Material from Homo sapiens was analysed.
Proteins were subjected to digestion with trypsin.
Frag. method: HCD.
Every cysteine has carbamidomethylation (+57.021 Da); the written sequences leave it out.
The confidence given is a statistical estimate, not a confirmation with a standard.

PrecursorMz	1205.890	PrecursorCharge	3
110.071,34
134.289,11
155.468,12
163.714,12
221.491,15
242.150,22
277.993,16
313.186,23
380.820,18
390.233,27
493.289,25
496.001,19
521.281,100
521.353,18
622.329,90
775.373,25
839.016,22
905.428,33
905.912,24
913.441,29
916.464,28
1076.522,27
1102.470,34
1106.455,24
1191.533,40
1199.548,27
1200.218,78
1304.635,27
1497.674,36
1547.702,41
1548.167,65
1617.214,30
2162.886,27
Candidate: AVAAAHTFFVGNPEHMEMQQN[+0.9840]LDYYQTMSGVK (55%); or AVAAAHTFFVGNPEHMEMQQ[+0.9840]NLDYYQTMSGVK (35%)
Organism: Homo sapiens
Ions assigned (best match): 390.233 -> y4, 913.441 -> y8, 1076.522 -> y9, 1191.533 -> y10, 1304.635 -> y11, 1547.702 -> y13, 1102.470 -> y18++, 242.150 -> b3, 313.186 -> b4, 521.281 -> b6, 622.329 -> b7, 916.464 -> b9, 775.373 -> b15++, 905.428 -> b17++, 1497.674 -> b26++, 1548.167 -> b27++, 493.289 -> a6, 1200.218 -> p-NH3+++, 110.071 -> immonium H